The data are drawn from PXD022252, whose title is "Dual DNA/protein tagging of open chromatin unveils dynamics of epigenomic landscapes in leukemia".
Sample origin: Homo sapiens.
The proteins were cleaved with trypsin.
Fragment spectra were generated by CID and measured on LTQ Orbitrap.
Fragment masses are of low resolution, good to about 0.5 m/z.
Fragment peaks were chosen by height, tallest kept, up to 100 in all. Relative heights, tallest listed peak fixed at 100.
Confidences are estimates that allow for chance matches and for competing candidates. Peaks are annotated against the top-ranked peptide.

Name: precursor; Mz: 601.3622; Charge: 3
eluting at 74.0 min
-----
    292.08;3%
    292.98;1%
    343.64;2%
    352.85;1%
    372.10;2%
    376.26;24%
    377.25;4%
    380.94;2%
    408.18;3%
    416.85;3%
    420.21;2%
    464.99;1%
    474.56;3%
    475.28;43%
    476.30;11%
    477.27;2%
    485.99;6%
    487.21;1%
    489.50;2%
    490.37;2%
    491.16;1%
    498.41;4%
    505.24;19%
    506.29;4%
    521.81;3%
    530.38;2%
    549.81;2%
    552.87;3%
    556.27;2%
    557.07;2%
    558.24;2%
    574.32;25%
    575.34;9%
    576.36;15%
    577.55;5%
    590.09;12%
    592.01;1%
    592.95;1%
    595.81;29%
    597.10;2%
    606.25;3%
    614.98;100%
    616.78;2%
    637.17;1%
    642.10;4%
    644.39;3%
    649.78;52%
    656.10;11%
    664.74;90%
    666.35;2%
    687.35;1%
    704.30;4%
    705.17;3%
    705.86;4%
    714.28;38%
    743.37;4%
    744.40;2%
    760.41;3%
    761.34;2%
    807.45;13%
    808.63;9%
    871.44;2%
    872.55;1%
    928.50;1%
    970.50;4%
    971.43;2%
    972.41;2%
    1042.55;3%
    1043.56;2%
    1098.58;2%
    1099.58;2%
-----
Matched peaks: 376.26: y1+, 377.25: y1+ isotope, 475.28: y2+, 476.30: y2+ isotope, 574.32: y3+, 575.34: y3+ isotope, 614.98: b9++, 644.39: b4+, 664.74: b10++, 714.28: b11++, 760.41: y4+, 871.44: b6+, 872.55: b6+ isotope, 1042.55: b8+, 1043.56: b8+ isotope
Rank 1: [+229.1629]-VAMLVQGNWVVK[+229.1629] (confidence 0.99)
Chemical formula: C78[13C]8H142N18[15N]2O19S; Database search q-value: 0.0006; From protein: DNA-directed RNA polymerase III subunit RPC5 (POLR3E, Q9NVU0); Order taken from the database: V1-L4, V5-Q6, G7-N8